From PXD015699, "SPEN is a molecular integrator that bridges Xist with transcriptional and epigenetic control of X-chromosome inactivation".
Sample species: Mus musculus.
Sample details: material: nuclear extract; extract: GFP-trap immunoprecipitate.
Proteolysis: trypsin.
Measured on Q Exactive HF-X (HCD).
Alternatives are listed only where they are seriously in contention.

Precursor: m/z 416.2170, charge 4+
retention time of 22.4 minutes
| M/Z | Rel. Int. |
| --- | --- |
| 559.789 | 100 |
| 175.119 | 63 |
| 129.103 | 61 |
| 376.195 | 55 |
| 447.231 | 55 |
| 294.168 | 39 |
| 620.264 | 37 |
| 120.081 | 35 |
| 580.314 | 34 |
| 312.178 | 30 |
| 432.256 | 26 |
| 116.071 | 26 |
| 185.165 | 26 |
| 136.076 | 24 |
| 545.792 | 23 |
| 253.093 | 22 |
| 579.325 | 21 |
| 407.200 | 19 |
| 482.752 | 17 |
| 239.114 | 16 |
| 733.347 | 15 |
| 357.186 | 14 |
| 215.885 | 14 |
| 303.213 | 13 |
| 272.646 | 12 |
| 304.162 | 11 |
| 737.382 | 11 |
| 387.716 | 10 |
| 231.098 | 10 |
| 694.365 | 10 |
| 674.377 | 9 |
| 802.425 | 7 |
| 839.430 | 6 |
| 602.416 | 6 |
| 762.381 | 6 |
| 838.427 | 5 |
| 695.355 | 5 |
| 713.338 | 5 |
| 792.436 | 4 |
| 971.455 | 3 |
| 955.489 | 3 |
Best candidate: RAEPPGREAPGPAGSGR
Conf.: probable, 90%
Mods: none | Chemical formula: C68H112N26O23 | Calculated mass: 1660.8394 Da | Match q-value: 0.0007 | Protein's organism: Mus musculus | Order not shown by the fragments: R1-E3, P4-A9, P10-G11, G14-G16
Assignments:
175.119,y1
376.195,y4
447.231,y5
272.646,y6^2
357.186,b3
482.752,b9^2
559.789,b11^2